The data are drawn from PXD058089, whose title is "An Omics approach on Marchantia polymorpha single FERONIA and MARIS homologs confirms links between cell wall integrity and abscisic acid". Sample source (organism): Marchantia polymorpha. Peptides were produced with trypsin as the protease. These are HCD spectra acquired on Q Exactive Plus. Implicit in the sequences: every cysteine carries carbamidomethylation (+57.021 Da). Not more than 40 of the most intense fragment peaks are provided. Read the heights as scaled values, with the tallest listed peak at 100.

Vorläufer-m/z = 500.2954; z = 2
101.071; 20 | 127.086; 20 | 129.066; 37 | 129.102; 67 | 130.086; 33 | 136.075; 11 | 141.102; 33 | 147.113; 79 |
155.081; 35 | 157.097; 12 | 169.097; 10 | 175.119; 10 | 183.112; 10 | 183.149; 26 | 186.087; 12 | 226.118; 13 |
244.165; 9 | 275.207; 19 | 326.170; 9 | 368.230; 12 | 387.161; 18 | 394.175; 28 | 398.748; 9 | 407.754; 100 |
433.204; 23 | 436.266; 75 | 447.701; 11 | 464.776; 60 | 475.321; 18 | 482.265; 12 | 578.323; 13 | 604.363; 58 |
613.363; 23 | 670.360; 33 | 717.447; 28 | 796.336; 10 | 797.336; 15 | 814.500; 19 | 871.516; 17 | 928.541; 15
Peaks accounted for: 407.75 (y7^2), 147.11 (y1), 436.27 (y8^2), 129.10 (y1-18), 464.78 (y9^2), 604.36 (y5), 129.07 (b2), 155.08 (internal GP), 130.09 (y1-17), 717.45 (y6), 101.07 (a2), 127.09 (internal GP-28), 275.21 (y2), 814.50 (y7), 475.32 (y4), 871.52 (y8), 928.54 (y9), 186.09 (b3), 398.75 (y7-18^2)
Putative IDs:
#1 AGGPIETVKK (confidence 0.99)
Elemental formula: C44H78N12O14
Calculated monoisotopic mass: 998.5760 Da
Error: +0.2 ppm
Share of listed intensity explained: 68%
Source protein: HTH cro/C1-type domain-containing protein (AXG93_2423s1320, A0A176VQ67)
Residues: 38-47
Protein's organism: Marchantia polymorpha
Measured neutral mass: 998.576 Da
Residues the ladder does not order: T7-V8